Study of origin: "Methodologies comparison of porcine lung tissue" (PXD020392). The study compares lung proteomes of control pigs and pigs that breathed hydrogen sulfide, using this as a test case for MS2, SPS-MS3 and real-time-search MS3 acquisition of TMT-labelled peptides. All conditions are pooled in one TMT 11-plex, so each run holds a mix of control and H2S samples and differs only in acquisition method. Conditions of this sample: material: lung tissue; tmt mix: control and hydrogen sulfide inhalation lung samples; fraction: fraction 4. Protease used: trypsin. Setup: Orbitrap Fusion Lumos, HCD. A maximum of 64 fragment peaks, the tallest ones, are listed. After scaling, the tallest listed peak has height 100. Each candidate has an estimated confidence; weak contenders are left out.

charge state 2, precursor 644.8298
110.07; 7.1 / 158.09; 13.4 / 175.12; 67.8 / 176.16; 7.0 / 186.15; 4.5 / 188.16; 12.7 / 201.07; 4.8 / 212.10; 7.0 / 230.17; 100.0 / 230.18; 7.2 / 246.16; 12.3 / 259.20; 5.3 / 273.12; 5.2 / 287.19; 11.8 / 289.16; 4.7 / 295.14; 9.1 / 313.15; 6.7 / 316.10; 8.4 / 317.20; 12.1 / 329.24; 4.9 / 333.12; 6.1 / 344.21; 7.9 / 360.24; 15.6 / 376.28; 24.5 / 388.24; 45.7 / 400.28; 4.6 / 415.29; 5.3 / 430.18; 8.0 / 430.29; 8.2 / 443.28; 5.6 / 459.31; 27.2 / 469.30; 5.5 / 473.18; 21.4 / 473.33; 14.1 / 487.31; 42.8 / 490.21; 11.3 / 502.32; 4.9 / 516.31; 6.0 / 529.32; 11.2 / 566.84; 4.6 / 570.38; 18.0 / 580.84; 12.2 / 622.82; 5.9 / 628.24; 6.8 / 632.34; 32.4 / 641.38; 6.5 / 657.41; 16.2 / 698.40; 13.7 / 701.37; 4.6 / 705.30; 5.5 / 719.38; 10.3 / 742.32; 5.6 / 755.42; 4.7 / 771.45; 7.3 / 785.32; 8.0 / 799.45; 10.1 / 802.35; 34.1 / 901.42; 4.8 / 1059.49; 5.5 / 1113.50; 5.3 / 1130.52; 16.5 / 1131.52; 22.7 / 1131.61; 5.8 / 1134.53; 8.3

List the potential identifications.
[TMT6plex]-GTVPGGTPCDR (prob. 99%)

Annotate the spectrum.
y1-NH3 (158.09), y1 (175.12), int. PC (201.07), int. PGG (212.10), whole tag (230.17), a1 (259.20), y2-NH3 (273.12), b1 (287.19), int. PGGT (313.15), int. PCD (316.10), a2 (360.24), b2 (388.24), a3 (459.31), b3-H2O (469.30), y4-NH3 (473.18), b3 (487.31), y4 (490.21), b5 (641.38), b6 (698.40), y7 (705.30), a7 (771.45), y8-NH3 (785.32), b7 (799.45), y8 (802.35), y9 (901.42)

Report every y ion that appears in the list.
y1, y4, y7, y8 and y9.

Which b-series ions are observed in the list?
b1, b2, b3, b5, b6 and b7.

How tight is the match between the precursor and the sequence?
The computed m/z is 644.8295; the error is therefore +0.5 ppm.